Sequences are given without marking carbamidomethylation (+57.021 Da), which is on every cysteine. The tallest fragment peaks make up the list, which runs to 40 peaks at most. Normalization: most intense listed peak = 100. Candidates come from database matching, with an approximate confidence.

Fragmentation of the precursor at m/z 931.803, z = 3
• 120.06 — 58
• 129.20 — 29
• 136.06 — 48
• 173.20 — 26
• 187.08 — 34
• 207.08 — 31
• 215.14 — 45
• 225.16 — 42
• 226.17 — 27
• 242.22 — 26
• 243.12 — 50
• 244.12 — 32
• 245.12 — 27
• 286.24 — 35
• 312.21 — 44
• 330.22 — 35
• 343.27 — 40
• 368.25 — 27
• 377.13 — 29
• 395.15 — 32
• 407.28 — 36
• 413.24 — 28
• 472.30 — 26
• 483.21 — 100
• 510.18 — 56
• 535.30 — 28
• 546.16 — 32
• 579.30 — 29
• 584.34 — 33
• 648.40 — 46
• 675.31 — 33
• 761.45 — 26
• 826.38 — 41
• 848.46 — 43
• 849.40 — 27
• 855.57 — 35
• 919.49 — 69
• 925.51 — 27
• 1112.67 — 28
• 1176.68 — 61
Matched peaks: 407.28 y3+; 535.30 y4+; 648.40 y5+; 761.45 y6+; 848.46 y7+; 919.49 y8+; 1176.68 y11+; 243.12 b2+; 330.22 b3+; 546.16 b5+; 675.31 b6+; 579.30 b11++; 129.20 y1-H2O+; 242.22 y2-H2O+; 225.16 b2-H2O+; 413.24 b4-H2O+; 215.14 a2+; 120.06 imm. F; 849.40 y7+ M+1
Interpretation: (+42.01)-EASTDEPGVNDLFTVGTVASILQM(+15.99)LK - 0.40

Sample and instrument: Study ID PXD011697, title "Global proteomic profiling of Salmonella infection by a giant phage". Organism: Salmonella phage SPN3US. Sample conditions: material: cells; medium: M9CA medium with glucose. The peptides come from proteins digested with trypsin. The spectra were recorded on Orbitrap Fusion Lumos. Expect fragment mass errors of up to 0.5 m/z.